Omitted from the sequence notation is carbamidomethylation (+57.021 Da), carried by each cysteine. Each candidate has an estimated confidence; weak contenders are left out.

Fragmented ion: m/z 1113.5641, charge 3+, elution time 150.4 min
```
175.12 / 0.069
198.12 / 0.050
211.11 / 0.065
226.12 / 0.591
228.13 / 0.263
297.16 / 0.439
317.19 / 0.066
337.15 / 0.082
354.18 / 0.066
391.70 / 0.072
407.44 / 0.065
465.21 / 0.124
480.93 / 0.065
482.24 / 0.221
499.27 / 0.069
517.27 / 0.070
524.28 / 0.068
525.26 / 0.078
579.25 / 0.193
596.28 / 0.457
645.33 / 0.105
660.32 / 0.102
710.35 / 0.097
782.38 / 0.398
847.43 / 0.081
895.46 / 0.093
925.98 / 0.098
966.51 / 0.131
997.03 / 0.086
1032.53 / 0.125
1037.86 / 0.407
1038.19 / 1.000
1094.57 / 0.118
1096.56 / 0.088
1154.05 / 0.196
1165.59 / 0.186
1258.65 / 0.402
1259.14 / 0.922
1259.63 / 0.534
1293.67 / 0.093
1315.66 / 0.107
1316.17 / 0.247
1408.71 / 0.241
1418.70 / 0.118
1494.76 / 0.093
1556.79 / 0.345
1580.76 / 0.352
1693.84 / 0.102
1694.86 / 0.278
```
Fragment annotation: y26++ isotope = 1259.14 | internal PQAGQN = 596.28 | internal PQA = 297.16 | y26++ = 1258.65 | y7+ = 782.38 | y15+ = 1580.76 | b2+ = 228.13 | y27++ isotope = 1316.17 | internal PQAGQ = 482.24 | y11+ = 1165.59 | y9+ = 966.51 | b15+ = 1418.70 | y10+ = 1094.57 | y27++ = 1315.66 | y6+ = 645.33 | y16+ = 1693.84 | y8+ = 895.46 | y12+ = 1293.67 | y16++ = 847.43 | internal PIDAGA = 525.26 | y7++ = 391.70 | y5+ = 517.27 | y1+ = 175.12 | y5-H2O+ = 499.27 | b5+ = 524.28 | y3+ = 317.19 | internal QPQ = 354.18 | b2-NH3+ = 211.11
Possible sequences: {"VQPQAGQNPIDAGAAAGVLSAEQAQALHQAEAAR": 0.99}
Mods: none
Formula: C140H228N46O49
Error: -1.8 ppm
Explained intensity: 53%
Bond coverage: 17 of 33
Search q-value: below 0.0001
Measured neutral mass: 3337.670 Da
Order taken from the database: V1-Q2, P3-A5, G6-Q7, P9-A15, A16-V18, S20-E22, A30-E31

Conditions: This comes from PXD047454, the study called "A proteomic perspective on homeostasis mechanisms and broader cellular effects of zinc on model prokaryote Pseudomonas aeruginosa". The sample comes from Pseudomonas aeruginosa PAO1. The digest was prepared with trypsin. Spectra from Q Exactive.